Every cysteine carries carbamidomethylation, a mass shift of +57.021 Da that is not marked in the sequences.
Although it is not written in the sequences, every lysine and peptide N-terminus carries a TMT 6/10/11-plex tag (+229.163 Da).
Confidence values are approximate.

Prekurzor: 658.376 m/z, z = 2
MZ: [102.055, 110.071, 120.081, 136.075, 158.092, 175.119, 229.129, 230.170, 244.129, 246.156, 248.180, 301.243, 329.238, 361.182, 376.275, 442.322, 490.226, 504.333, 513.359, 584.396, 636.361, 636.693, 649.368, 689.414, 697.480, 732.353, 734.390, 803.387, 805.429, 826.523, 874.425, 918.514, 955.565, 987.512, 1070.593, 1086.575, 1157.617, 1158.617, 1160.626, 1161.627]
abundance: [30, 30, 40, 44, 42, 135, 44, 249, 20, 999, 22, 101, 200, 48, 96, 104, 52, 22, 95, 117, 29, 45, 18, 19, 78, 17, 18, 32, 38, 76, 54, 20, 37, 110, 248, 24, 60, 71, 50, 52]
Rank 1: VLAALEEDAR
Estimated confidence: firm
Other possibilities: nothing close
Backbone bonds with an ion: 9 of 9
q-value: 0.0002
Protein match: Polyribonucleotide nucleotidyltransferase (pnp, A0ABX6NLN8)
Position in protein: 280-289
Residues the ladder does not order: none
Fragment annotation:
y1 175.119
y2 246.156
y3 361.182
y4 490.226
y6 732.353
y7 803.387
y8 874.425
y9 987.512
b1 329.238
b2 442.322
b3 513.359
b4 584.396
b5 697.480
b6 826.523
b7 955.565
b8 1070.593
y1-NH3 158.092
y2-NH3 229.129
a1 301.243
prec-H2O++ 649.368
immonium E 102.055
whole tag 230.170

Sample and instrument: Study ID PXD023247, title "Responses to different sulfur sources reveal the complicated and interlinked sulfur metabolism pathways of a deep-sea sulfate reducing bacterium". In terms of species, the sample is from Oceanidesulfovibrio marinus. Conditions of this sample: run type: fraction series; strain: CS1; material: cells. Peptides were produced with trypsin as the protease. Instrument: Q Exactive Plus (fragmentation by HCD).